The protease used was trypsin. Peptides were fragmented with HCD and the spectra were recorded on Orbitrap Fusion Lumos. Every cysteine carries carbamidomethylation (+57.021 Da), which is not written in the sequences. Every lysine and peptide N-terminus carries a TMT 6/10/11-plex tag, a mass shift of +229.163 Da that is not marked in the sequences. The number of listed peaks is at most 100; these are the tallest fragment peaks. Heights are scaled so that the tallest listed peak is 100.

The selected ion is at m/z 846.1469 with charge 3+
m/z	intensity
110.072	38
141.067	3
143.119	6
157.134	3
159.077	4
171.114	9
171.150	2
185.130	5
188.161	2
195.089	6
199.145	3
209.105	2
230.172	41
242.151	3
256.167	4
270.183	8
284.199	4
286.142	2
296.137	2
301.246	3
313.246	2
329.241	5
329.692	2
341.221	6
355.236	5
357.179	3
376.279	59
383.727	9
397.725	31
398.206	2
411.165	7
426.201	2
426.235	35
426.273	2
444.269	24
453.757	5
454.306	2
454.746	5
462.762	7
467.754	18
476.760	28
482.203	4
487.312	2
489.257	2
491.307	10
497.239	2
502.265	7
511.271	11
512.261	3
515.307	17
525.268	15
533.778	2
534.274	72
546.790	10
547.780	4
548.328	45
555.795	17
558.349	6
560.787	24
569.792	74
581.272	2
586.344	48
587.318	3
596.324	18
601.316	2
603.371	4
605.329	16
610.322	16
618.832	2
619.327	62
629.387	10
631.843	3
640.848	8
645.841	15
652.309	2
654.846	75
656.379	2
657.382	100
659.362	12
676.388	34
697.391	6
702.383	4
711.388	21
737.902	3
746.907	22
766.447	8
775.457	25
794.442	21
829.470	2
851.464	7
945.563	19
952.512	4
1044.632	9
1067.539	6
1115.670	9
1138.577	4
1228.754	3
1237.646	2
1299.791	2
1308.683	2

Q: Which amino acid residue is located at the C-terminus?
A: Lysine [K].

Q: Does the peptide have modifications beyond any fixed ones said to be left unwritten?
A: Yes, namely deamidation on N9.

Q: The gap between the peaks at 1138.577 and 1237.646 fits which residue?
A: The residue matching the gap of 99.069 is valine (V), residue mass 99.068.

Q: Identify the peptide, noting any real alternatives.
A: VDAAAHGTN[+0.9840]AVAIAVVAVQGDK
Probability: 0.99

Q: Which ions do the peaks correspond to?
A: 110.072 (imm. H) | 141.067 (internal-GT-H2O) | 143.119 (internal-AV-CO) | 157.134 (internal-AI-CO) | 159.077 (internal-GT) | 171.114 (internal-AV) | 171.150 (internal-VV-CO) | 185.130 (internal-AI) | 195.089 (internal-HG) | 199.145 (internal-VV) | 209.105 (internal-AH) | 230.172 (tag ion) | 242.151 (internal-AVA) | 256.167 (internal-AIA) | 270.183 (internal-AVV) | 284.199 (internal-VAI) | 286.142 (internal-N[+0.9840]AV) | 296.137 (internal-HGT) | 301.246 (a1) | 329.241 (b1) | 329.692 (y4-H2O(2+)) | 341.221 (internal-AVVA) | 355.236 (internal-AVAI) | 357.179 (internal-N[+0.9840]AVA) | 376.279 (y1) | 397.725 (b6(2+)) | 411.165 (internal-HGTN[+0.9840]) | 426.235 (b7(2+)) | 444.269 (b2) | 467.754 (b8-H2O(2+)) | 476.760 (b8(2+)) | 487.312 (a3) | 491.307 (y2) | 515.307 (b3) | 525.268 (b9-H2O(2+)) | 534.274 (b9(2+)) | 548.328 (y3) | 558.349 (a4) | 560.787 (b10-H2O(2+)) | 569.792 (b10(2+)) | 586.344 (b4) | 610.322 (b11-H2O(2+)) | 619.327 (b11(2+)) | 629.387 (a5) | 645.841 (b12-H2O(2+)) | 654.846 (b12(2+)) | 657.382 (b5) | 659.362 (y4-NH3) | 676.388 (y4) | 702.383 (b13-H2O(2+)) | 711.388 (b13(2+)) | 737.902 (b14-H2O(2+)) | 746.907 (b14(2+)) | 766.447 (a6) | 775.457 (y5) | 794.442 (b6) | 829.470 (y6-NH3) | 851.464 (b7) | 945.563 (y7) | 952.512 (b8) | 1044.632 (y8) | 1067.539 (b9) | 1115.670 (y9) | 1138.577 (b10) | 1228.754 (y10) | 1237.646 (b11) | 1299.791 (y11) | 1308.683 (b12)

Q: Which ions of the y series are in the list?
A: y1, y2, y3, y4, y5, y7, y8, y9, y10 and y11.

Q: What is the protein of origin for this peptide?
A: Uncharacterized protein (Dhaf_3720, B8FRH6), residues 41 to 62.